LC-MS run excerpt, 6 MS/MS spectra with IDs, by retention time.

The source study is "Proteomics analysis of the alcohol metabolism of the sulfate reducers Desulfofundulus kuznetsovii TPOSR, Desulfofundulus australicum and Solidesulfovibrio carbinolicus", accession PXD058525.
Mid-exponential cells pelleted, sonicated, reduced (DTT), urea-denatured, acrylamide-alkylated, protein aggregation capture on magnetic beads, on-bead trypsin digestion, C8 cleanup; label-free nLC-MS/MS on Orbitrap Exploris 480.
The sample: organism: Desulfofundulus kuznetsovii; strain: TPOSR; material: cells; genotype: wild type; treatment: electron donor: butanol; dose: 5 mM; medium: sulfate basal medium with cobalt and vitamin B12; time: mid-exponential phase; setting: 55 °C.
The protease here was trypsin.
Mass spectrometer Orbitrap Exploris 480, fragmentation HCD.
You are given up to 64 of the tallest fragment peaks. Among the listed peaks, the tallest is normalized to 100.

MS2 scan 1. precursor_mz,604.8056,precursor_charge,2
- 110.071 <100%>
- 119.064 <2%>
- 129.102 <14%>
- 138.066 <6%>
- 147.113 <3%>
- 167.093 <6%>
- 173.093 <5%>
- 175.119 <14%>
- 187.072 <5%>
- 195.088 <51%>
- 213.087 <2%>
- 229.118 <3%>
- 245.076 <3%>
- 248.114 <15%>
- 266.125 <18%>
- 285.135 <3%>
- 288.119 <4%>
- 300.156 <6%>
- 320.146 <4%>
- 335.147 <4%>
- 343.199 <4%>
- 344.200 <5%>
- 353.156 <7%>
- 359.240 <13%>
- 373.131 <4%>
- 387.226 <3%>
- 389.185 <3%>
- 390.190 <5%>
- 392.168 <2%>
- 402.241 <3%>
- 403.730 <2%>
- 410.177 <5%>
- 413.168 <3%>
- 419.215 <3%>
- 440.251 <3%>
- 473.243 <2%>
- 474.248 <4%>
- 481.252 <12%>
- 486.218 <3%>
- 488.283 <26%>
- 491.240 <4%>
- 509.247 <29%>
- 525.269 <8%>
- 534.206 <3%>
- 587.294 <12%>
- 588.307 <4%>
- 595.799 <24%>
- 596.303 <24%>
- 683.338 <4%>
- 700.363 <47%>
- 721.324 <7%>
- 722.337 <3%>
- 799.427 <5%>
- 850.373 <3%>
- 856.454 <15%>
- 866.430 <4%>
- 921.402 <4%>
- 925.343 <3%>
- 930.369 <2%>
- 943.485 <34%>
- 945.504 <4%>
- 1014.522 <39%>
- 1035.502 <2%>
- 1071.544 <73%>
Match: HGASGVPDEAIR
Probability correct: 99%
Lower-ranked matches: nothing close
Monoisotopic mass: 1207.5945 Da; Protein: Fructose-bisphosphate aldolase, class II (SAMN02745219_02846, A0A1M6KCB1); Measured neutral mass: 1207.597 Da; Termini: one end was not made by the enzyme; Residues the ladder does not order: P7-D8
Fragment assignments:
  110.071 imm H
  1071.544 y11
  195.088 b2
  700.363 y6
  1014.522 y10
  943.485 y9
  509.247 b6
  488.283 y4
  596.303 precursor-H2O^2+i
  595.799 precursor-H2O^2
  266.125 b3
  856.454 y8
  248.114 b3-H2O
  175.119 y1
  359.240 y3
  481.252 a6
  721.324 b8
  353.156 b4
  167.093 a2
  799.427 y7
  410.177 b5
  335.147 b4-H2O
  491.240 b6-H2O
  921.402 b10
  683.338 y6-NH3
  850.373 b9
  245.076 internal-DE
  413.168 internal-PDEA
  392.168 b5-H2O
  213.087 internal-PD

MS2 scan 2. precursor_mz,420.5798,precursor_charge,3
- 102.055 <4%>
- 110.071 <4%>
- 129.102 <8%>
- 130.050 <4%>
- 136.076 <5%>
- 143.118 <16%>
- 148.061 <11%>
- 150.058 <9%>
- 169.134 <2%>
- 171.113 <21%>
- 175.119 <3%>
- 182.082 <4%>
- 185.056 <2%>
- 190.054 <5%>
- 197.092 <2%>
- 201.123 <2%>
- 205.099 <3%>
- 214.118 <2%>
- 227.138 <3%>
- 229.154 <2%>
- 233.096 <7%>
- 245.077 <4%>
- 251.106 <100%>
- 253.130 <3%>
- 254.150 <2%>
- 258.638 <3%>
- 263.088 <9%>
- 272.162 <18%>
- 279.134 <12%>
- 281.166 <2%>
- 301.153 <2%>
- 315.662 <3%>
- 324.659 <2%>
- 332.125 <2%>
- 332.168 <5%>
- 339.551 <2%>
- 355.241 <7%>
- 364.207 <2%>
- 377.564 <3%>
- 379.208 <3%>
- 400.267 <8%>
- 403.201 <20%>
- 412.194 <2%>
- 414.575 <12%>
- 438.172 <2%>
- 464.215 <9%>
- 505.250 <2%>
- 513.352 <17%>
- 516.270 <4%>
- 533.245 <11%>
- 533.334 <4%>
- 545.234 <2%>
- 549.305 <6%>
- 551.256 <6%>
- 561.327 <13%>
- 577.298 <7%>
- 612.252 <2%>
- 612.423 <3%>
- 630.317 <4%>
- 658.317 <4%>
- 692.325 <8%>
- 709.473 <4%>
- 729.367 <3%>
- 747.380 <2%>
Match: EGGHGIPVIKPR
Probability correct: 99%
Lower-ranked matches: nothing close
Monoisotopic mass: 1258.7146 Da; Measured neutral mass: 1258.718 Da; Termini: one end was not made by the enzyme; Residues the ladder does not order: H4-G5, K10-P11
Fragment assignments:
  513.352 y4
  414.575 precursor-H2O^3
  533.245 b6-H2O
  400.267 y3
  355.241 y6^2
  551.256 b6
  709.473 y6
  102.055 a1
  110.071 imm H
  377.564 y11^3
  729.367 b8-H2O
  612.423 y5
  175.119 y1
  339.551 y9^3
  747.380 b8
  324.659 b7^2
  438.172 b5

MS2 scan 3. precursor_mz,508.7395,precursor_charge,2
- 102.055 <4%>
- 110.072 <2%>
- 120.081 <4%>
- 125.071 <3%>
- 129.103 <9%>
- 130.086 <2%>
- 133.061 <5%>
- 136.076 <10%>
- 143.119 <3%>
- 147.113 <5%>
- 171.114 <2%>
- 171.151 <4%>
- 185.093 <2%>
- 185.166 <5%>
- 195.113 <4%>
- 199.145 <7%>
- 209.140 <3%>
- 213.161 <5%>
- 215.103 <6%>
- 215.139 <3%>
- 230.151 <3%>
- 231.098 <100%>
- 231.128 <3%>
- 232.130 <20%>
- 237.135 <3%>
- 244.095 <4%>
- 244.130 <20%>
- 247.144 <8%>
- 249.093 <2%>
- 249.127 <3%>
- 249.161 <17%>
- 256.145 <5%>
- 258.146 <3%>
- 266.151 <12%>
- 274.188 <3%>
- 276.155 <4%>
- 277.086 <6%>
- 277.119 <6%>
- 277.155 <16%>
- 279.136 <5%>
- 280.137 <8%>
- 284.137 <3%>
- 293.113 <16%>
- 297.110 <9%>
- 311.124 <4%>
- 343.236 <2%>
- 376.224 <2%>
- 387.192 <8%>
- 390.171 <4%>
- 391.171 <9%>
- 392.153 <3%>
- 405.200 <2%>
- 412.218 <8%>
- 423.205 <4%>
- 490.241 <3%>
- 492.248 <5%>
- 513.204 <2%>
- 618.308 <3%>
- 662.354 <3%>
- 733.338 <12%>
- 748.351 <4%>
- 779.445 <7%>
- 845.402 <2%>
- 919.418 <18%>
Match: PWDNVEEK
Probability correct: 90%
Lower-ranked matches: nothing close
Monoisotopic mass: 1015.4611 Da; Measured neutral mass: 1015.464 Da; Termini: one end was not made by the enzyme; Residues the ladder does not order: none
Fragment assignments:
  919.418 y7
  733.338 y6
  129.103 y1-H2O
  387.192 y3-H2O
  256.145 a2
  147.113 y1
  276.155 y2
  102.055 imm E
  618.308 y5
  284.137 b2
  258.146 y2-H2O
  130.086 y1-NH3
  513.204 b4
  405.200 y3

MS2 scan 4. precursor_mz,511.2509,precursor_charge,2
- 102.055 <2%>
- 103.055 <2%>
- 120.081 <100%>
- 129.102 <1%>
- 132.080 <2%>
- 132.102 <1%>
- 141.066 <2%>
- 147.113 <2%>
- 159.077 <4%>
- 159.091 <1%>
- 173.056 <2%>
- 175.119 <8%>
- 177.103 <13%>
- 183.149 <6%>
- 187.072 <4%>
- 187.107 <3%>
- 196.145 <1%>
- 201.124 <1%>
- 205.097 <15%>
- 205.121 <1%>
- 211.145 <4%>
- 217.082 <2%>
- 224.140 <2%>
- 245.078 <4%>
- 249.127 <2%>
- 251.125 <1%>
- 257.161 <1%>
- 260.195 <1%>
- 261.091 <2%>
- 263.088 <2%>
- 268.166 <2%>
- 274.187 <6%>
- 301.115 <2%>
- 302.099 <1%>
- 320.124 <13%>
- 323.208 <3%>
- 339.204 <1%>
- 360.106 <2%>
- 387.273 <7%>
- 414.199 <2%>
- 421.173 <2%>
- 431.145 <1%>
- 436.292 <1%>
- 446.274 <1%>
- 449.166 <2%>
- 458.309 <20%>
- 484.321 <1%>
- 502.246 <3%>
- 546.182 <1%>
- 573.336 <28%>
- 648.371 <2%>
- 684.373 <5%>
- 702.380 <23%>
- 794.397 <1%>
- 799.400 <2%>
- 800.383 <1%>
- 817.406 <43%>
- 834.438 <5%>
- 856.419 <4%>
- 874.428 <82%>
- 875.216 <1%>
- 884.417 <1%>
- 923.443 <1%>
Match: FGDEDALVR
Probability correct: 99%
Lower-ranked matches: nothing close
Monoisotopic mass: 1020.4876 Da; Measured neutral mass: 1020.487 Da; Termini: one end was not made by the enzyme; Residues the ladder does not order: none
Fragment assignments:
  120.081 imm F
  874.428 y8
  817.406 y7
  573.336 y5
  702.380 y6
  458.309 y4
  205.097 b2
  320.124 b3
  177.103 a2
  175.119 y1
  387.273 y3
  274.187 y2
  684.373 y6-H2O
  159.077 internal-DA-CO
  856.419 y8-H2O
  245.078 internal-DE
  187.072 internal-DA
  502.246 precursor-H2O^2
  799.400 y7-H2O
  449.166 b4
  360.106 internal-DED
  173.056 internal-GD
  217.082 internal-DE-CO
  102.055 imm E
  421.173 a4
  257.161 y2-NH3
  302.099 internal-GDE
  546.182 b5-H2O
  431.145 internal-DEDA
  800.383 y7-NH3

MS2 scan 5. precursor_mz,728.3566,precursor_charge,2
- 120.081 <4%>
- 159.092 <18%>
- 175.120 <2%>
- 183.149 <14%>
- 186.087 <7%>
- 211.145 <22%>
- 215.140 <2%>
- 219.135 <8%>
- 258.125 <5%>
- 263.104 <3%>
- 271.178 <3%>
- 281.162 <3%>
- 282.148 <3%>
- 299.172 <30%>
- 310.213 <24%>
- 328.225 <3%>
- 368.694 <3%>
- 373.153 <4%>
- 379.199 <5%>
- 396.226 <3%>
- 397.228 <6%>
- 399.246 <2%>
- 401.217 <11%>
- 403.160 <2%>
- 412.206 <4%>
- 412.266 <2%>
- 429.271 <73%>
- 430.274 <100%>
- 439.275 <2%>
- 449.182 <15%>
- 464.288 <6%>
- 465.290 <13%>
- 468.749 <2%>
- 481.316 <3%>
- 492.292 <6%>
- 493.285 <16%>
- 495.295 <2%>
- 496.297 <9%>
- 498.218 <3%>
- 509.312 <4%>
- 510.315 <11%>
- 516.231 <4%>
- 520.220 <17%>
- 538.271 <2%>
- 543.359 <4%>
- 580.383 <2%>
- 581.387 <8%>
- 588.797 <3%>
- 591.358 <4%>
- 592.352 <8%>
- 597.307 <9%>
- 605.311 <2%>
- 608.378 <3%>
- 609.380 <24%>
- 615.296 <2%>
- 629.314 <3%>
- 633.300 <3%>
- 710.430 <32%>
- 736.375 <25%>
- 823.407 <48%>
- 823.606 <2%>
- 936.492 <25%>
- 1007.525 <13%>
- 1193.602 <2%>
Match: FDWAISPTHPER
Probability correct: 99%
Lower-ranked matches: nothing close
Monoisotopic mass: 1454.6943 Da; Measured neutral mass: 1454.699 Da; Termini: one end was not made by the enzyme; Residues the ladder does not order: F1-D2, P7-T8, P10-E11
Fragment assignments:
  823.407 y7
  736.375 y6
  936.492 y8
  159.092 imm W
  520.220 b4
  449.182 b3
  1007.525 y9
  401.217 y3
  597.307 y10^2
  373.153 internal-DWA
  412.206 y7^2
  120.081 imm F
  633.300 b5
  263.104 b2
  588.797 y10-NH3^2
  368.694 y6^2
  1193.602 y10
  175.120 y1
  468.749 y8^2
  538.271 y4
  605.311 a5
  615.296 b5-H2O

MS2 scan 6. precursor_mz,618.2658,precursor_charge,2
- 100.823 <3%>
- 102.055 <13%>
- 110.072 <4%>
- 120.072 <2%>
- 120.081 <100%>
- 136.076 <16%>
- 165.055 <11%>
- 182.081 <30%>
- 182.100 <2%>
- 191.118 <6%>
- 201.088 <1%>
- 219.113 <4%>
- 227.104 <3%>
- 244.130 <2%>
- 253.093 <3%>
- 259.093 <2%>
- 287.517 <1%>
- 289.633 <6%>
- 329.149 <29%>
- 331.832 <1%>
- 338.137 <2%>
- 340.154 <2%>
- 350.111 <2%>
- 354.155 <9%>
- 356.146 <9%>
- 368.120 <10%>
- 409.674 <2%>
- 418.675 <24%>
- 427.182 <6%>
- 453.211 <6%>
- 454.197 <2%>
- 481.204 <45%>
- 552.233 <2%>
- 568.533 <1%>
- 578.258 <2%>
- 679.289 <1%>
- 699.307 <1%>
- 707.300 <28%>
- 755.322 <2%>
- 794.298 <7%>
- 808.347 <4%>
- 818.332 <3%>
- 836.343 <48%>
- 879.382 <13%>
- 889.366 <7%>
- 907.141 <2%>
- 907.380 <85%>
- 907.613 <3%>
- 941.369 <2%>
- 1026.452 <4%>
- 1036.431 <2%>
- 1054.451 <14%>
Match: HDDLPEEAFY
Probability correct: 99%
Lower-ranked matches: nothing close
Monoisotopic mass: 1234.5142 Da; Measured neutral mass: 1234.517 Da; Termini: one end was not made by the enzyme; Residues the ladder does not order: H1-D2
Fragment assignments:
  120.081 imm F
  907.380 b8
  836.343 b7
  481.204 b4
  182.081 y1
  329.149 y2
  707.300 b6
  418.675 b7^2
  136.076 imm Y
  1054.451 b9
  879.382 a8
  102.055 imm E
  368.120 b3
  356.146 internal-PEE
  354.155 b6^2
  889.366 b8-H2O
  289.633 b5^2
  453.211 a4
  427.182 internal-PEEA
  191.118 internal-AF-CO
  219.113 internal-AF
  808.347 a7
  1026.452 a9
  110.072 imm H
  818.332 b7-H2O
  227.104 internal-PE
  253.093 b2
  1036.431 b9-H2O
  409.674 b7-H2O^2
  350.111 b3-H2O
  755.322 y6
  259.093 internal-EE
  454.197 b8^2
  578.258 b5
  338.137 internal-PEE-H2O
  201.088 internal-EA